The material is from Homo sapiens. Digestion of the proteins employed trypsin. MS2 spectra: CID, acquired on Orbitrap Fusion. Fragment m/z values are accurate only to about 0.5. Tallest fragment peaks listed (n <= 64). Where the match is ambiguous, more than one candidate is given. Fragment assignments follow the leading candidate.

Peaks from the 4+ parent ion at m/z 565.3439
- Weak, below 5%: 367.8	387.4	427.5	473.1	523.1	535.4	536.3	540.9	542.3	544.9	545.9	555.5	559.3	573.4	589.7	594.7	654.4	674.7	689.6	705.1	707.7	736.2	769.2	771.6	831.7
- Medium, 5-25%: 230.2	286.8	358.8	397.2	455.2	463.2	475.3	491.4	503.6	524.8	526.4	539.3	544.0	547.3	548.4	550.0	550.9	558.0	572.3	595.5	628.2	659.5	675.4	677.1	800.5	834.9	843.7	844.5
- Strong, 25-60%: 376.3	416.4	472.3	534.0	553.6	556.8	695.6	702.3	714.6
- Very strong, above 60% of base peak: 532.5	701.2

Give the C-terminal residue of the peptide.
K, that is, lysine.

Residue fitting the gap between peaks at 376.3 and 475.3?
For a gap of 99.0, the match is valine (V), with residue mass 99.1.

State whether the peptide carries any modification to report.
Yes. On the peptide: a TMT 6/10/11-plex tag on the N-terminus, a TMT 6/10/11-plex tag on K1, a TMT 6/10/11-plex tag on K4 and a TMT 6/10/11-plex tag on K12.

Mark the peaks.
y1 at 376.3, y2 at 475.3, y3 at 572.3, y3^2 at 286.8, y4 at 659.5, y6 at 844.5, y9^2 at 714.6, b3^2 at 416.4, b6^3 at 472.3, b7^3 at 491.4, b8^2 at 800.5, b8^3 at 534.0, y3 iso1 at 573.4

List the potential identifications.
[TMT6plex]-K[TMT6plex]EDK[TMT6plex]PEGQSPVK[TMT6plex] [confident, 99%]

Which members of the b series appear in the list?
b3, b6, b7 and b8.

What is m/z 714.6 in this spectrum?
The peak at m/z 714.6 belongs to y9^2, i.e. the last 9 residues (KPEGQSPVK), charge 2+.

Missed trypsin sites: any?
The chain stayed uncut after K1, which makes 1.